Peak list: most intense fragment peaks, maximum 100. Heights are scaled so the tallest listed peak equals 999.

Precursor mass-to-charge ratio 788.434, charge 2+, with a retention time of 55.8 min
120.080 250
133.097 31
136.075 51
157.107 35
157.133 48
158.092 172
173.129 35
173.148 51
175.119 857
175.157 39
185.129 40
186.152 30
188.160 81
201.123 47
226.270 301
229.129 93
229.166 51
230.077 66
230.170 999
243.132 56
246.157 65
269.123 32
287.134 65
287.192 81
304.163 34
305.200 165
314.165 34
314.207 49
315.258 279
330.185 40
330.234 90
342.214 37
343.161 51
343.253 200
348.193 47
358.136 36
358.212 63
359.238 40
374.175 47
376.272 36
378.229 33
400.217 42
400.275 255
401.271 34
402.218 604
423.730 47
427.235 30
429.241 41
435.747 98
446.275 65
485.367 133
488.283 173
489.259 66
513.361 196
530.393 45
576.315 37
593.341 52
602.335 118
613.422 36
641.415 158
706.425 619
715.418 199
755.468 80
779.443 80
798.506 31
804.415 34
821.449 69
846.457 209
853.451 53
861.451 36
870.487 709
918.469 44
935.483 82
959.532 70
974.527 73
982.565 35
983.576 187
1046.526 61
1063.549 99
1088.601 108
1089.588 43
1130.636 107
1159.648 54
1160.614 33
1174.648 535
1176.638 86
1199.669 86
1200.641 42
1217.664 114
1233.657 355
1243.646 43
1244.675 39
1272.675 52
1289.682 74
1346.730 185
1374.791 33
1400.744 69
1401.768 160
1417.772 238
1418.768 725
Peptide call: [TMT6plex]-GN[Deamidated]SIIMLEALER (0.99)
Modifications: a TMT 6/10/11-plex tag on the N-terminus and deamidation on N2 | Chemical formula: C65[13C]4H119N16[15N]O22S | Neutral mass: 1574.853 Da | Order not fixed by the main ion series: A9-L10
Fragment assignments: 157.11 = y1-H2O, 158.09 = y1-NH3, 175.12 = y1, 230.17 = tag ion, 287.13 = y2-NH3, 287.19 = b1, 304.16 = y2, 314.21 = int SII, 374.18 = int MLE, 400.22 = y3-NH3, 402.22 = b2, 488.28 = y4, 489.26 = b3, 602.34 = b4, 715.42 = b5, 779.44 = precursor-H2O²⁺, 846.46 = b6, 861.45 = y7, 959.53 = b7, 974.53 = y8, 1088.60 = b8, 1174.65 = y10, 1272.68 = y11-NH3, 1289.68 = y11, 1401.77 = b11

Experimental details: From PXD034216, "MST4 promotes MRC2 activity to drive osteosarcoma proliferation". The sample is from Homo sapiens. Sample details: strain: SaOS-2; material: osteosarcoma cells; tmt mix: MST4 overexpression and empty vector control, three replicates each. The sample was digested using trypsin. MS instrument: Orbitrap Fusion | fragmentation: HCD.